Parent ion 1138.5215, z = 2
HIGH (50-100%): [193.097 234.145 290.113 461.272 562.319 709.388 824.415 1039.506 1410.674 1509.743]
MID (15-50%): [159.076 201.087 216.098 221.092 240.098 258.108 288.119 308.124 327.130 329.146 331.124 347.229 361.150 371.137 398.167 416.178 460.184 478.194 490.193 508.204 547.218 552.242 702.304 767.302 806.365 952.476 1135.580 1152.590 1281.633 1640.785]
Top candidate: GYSAEQMVEELSQDFTNISK
Certainty: almost certain, 99%
Could also be: nothing close
Modified residues: none | Chemical formula: C97H150N24O37S | Monoisotopic mass: 2275.0314 Da | Matched intensity: 86% | Backbone bonds with an ion: 16 of 19 | Organism: Staphylococcus aureus | Order not fixed by the main ion series: G1-Y2, A4-E5, S19-K20
Ion assignments: 159.076 [int. SA] | 193.097 [a2] | 201.087 [int. AE] | 216.098 [int. SQ] | 221.092 [b2] | 234.145 [y2] | 240.098 [int. EQ-H2O] | 258.108 [int. EQ] | 288.119 [int. SAE] | 290.113 [b3-H2O] | 308.124 [b3] | 329.146 [int. AEQ] | 331.124 [int. SQD] | 347.229 [y3] | 361.150 [b4-H2O] | 416.178 [int. SAEQ] | 460.184 [int. AEQM] | 461.272 [y4] | 478.194 [int. SQDF] | 490.193 [b5-H2O] | 508.204 [b5] | 562.319 [y5] | 709.388 [y6] | 767.302 [b7] | 824.415 [y7] | 952.476 [y8] | 1039.506 [y9] | 1152.590 [y10] | 1281.633 [y11] | 1410.674 [y12] | 1509.743 [y13] | 1640.785 [y14]

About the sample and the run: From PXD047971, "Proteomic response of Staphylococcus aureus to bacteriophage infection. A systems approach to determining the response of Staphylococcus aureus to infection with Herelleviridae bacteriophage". Sample origin: Staphylococcus aureus. The study asks how a phage-resistant clinical Staphylococcus aureus strain of sequence type 239 responds to infection with a Herelleviridae phage. Exponential cultures were either infected with phage vB_SauM-515A1 at MOI 10 or left uninfected for 30 min, in three biological replicates, and analysed by proteomics alongside transcriptomics. Experimental condition: strain: SA191REV (sequence type 239); material: cells; medium: LB. Protein cleavage by trypsin. The peptides were measured on Q Exactive HF.